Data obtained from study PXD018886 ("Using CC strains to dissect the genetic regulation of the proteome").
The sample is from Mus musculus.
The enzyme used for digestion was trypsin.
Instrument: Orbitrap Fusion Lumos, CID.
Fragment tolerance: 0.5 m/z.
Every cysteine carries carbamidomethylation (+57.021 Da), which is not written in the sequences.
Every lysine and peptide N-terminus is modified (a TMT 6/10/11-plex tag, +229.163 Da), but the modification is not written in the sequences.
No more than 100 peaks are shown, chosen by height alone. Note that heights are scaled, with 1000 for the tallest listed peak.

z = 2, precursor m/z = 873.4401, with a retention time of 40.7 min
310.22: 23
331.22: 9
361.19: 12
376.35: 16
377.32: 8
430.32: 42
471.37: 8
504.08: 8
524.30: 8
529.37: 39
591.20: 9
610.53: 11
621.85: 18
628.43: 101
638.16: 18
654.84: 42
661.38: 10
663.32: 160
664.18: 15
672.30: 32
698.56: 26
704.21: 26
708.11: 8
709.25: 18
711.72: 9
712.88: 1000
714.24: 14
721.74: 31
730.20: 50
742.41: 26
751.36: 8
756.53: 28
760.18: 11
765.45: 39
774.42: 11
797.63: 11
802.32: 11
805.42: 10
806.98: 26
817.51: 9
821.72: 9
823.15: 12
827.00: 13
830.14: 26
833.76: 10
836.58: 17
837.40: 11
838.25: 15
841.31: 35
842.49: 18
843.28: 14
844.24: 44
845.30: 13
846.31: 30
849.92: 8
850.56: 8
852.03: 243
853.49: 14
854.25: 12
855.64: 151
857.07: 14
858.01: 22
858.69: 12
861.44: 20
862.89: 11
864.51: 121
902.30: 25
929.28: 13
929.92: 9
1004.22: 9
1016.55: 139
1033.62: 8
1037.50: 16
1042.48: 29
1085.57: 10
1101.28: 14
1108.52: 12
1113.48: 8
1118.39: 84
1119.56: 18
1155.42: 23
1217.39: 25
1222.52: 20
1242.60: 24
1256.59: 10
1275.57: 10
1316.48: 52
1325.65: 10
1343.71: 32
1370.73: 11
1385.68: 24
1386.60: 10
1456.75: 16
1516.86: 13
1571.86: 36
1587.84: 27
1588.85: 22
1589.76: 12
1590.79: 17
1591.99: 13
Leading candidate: MYNAYGLITAEDR
Estimated confidence: fairly high, 90%
Mods: only the fixed ones
Precursor mass error: -0.0 ppm
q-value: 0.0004
Protein match: Lysine-specific demethylase 3B (Kdm3b, Q6ZPY7)
Protein positions: 1541-1553
Protein's organism: Mus musculus
Neutral mass: 1744.866 Da
Annotation: b5-NH3 at 855.64, prec-H2O(2+) at 864.51, b12 at 1571.86, b7 at 1042.48, y6 at 704.21, y12 at 1385.68, b8 at 1155.42, y11 at 1222.52, y12+i at 1386.60